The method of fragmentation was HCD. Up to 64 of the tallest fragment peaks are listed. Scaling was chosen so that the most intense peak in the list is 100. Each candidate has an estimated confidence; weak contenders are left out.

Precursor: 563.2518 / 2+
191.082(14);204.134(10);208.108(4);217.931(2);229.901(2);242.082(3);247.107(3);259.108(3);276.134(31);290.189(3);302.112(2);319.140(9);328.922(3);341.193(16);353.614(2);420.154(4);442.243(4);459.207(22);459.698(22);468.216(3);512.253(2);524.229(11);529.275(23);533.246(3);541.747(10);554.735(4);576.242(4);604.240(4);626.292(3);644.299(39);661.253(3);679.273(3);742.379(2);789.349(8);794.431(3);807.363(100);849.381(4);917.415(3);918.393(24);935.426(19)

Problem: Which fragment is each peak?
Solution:
807.36  y7
644.30  y6
918.39  y8-NH3
529.28  y5
459.21  y8-H2O(2+)
459.70  y8-NH3(2+)
935.43  y8
341.19  y3
191.08  b1
204.13  y2
319.14  b2
789.35  y7-H2O
442.24  y4
554.74  precursor-NH3(2+)
917.42  y8-H2O
626.29  y6-H2O
468.22  y8(2+)
512.25  y5-NH3
302.11  b2-NH3

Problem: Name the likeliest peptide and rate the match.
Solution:
  [Carbamyl]-FQYDSTHGK (0.99)

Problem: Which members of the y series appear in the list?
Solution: y2, y3, y4, y5, y6, y7 and y8.

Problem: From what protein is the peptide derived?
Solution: Glyceraldehyde-3-phosphate dehydrogenase (GAPDH, P04406), residues 47 to 55.